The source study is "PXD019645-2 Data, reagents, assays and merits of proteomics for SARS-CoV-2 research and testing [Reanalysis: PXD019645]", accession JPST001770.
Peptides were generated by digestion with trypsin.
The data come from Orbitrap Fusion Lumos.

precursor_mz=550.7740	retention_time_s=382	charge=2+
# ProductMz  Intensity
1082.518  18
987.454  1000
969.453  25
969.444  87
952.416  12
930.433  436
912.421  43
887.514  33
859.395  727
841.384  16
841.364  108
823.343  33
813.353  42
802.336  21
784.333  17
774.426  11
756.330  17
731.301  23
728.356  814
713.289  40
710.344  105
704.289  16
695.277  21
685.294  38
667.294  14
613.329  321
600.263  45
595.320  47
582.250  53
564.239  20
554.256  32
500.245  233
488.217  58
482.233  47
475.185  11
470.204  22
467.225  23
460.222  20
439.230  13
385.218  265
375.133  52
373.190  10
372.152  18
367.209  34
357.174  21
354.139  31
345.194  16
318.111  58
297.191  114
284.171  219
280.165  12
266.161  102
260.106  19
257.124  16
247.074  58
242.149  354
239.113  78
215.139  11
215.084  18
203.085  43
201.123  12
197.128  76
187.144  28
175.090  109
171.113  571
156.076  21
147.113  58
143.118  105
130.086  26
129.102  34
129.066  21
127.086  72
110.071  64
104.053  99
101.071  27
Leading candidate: LGAMDIDTHK
Estimated probability: 99%
Chemical formula: C46H77N13O16S
Precursor error: +0.2 ppm
Backbone bonds with an ion: 9 of 9
Precursor neutral mass: 1099.533 Da
Order taken from the database: none
What each peak is: int(GA-CO) (101.07), M immonium (104.05), H immonium (110.07), int(GA) (129.07), y1-H2O (129.10), y1-NH3 (130.09), a2 (143.12), y1 (147.11), b2 (171.11), int(AM-CO) (175.09), int(AM) (203.09), int(TH) (239.11), b3 (242.15), int(MD) (247.07), int(GAM) (260.11), y2-H2O (266.16), y2 (284.17), int(AMD) (318.11), a4 (345.19), int(DTH) (354.14), y3-H2O (367.21), b4 (373.19), int(GAMD) (375.13), y3 (385.22), a5 (460.22), int(IDTH) (467.23), b5-H2O (470.20), int(MDID) (475.19), y4-H2O (482.23), b5 (488.22), y4 (500.25), y5-H2O (595.32), y5 (613.33), y6-H2O (710.34), y6 (728.36), y7-H2O (841.38), y7 (859.40), y8-H2O (912.42), y8 (930.43), y9-H2O (969.44), y9 (987.45)